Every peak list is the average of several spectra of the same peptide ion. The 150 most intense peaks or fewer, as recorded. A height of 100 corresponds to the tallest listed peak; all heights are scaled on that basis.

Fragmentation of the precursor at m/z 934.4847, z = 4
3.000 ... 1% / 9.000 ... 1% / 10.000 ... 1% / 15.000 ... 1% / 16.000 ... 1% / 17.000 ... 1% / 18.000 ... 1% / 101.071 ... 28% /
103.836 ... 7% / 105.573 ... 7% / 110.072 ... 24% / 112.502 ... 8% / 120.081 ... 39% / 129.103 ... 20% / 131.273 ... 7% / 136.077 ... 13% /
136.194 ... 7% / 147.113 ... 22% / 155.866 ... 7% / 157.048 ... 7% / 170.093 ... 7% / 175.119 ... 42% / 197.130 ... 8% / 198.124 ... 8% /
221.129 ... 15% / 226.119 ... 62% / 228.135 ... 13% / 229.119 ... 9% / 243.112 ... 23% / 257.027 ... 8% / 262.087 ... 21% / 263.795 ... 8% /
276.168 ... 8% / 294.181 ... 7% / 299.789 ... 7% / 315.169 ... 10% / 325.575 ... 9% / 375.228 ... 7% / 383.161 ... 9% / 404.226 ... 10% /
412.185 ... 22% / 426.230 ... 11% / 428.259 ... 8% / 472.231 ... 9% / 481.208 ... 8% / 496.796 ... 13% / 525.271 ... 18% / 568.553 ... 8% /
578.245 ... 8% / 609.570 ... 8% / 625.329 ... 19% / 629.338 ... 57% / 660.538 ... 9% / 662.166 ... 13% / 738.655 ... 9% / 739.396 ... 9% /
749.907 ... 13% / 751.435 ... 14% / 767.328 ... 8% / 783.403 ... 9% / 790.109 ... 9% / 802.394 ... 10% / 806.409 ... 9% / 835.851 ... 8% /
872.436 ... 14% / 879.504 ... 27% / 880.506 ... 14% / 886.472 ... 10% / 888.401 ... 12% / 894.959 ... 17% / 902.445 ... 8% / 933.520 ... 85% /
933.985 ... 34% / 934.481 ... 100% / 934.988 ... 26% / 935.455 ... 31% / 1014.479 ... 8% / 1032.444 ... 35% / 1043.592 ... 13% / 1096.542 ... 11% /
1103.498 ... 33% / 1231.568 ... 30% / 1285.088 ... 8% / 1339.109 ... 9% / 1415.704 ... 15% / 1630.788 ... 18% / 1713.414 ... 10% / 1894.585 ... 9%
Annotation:
ion	m/z
y1	175.119
y2	276.168
y3	404.226
y5	629.338
y5++	315.169
y7	872.436
y8	1032.444
y9	1103.498
y10	1231.568
y12	1415.704
y14	1630.788
b8	886.472
y8-H2O	1014.479
a2	221.129
p++++	934.481
int PQGE	412.185
int PQIS	426.230
int PQGEI	525.271
int PQISQA	625.329
imm Q	101.071
imm F	120.081
Top candidate: FTPQGEILLQLAN[+0.9840]QVLPQISQALQAC[+57.0215]NEPQQTR
Probability: 90%
Could also be: none in contention
PTMs: deamidation on N13 and carbamidomethylation on C26
Elemental formula: C162H264N46O53S
Calculated monoisotopic mass: 3733.9098 Da
Explained intensity: 40%
Bond coverage: 11 of 32

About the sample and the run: The biological source of the sample is Escherichia coli. These are HCD spectra.